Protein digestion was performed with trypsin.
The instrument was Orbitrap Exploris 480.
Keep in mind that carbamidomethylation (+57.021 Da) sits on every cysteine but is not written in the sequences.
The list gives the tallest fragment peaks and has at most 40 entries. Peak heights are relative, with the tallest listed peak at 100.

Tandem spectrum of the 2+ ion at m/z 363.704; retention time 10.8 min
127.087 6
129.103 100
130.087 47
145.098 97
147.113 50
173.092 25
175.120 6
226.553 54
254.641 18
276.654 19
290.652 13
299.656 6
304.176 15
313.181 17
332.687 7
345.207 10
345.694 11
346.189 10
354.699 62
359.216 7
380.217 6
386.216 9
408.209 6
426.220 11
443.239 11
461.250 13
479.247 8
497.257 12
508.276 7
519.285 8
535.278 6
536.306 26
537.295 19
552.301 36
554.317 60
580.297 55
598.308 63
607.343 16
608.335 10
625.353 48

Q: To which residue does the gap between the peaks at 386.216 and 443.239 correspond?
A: With a residue mass of 57.021, glycine (G) matches the gap of 57.023.

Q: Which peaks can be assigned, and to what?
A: y1 +K at 147.11 | y5 at 554.32 | y6 +A at 625.35 | y6²⁺ at 313.18 | b2 +TA at 173.09 | b4 +GR at 386.22 | b5 +G at 443.24 | b6 +H at 580.30 | b6²⁺ at 290.65 | y1-H2O at 129.10 | y1-NH3 at 130.09 | y5-NH3 at 537.30 | a2 at 145.10 | a6 at 552.30 | p-H2O²⁺ at 354.70 | int GRGH at 408.21

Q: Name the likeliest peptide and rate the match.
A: TAGRGHK, confident, 98%

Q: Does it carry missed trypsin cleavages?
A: 1 (after R4).